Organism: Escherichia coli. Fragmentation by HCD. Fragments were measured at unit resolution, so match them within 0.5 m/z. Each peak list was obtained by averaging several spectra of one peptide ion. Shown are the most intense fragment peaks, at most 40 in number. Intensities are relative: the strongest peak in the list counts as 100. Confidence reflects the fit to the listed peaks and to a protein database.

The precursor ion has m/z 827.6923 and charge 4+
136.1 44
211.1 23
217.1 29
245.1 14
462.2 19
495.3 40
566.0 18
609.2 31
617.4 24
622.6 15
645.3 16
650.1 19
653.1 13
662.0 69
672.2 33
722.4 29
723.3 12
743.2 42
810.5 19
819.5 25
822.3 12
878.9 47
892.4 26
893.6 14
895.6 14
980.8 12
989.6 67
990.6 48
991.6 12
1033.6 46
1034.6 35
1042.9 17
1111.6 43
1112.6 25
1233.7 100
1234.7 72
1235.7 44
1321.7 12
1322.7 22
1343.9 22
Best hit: LDALANQHGIPLVIDNAYGVPFPGIIFSEAR (prob. 90%)
Modified residues: none
Calculated mass: 3306.7401 Da
Matched intensity: 59%
Bonds covered: 10 of 30
Protein match: Valine--pyruvate aminotransferase (avtA, P09053)
Taxon: Escherichia coli
Order not fixed by the main ion series: L1-I10, I14-A17, Y18-V20, P21-F22, P23-I25, S28-R31
Fragment ions:
imm. Y 136.1
b2-H2O 211.1
y4 462.2
y9++ 495.3
b11++ 566.0
y5 609.2
y11++ 617.4
b12++ 622.6
b13++ 672.2
y6 722.4
y6 M+1 723.3
b17++ 878.9
y8 or a9 892.4
y9 989.6
y9 M+1 990.6
b10 1033.6
b10 M+1 1034.6
y11 1233.7
y11 M+1 1234.7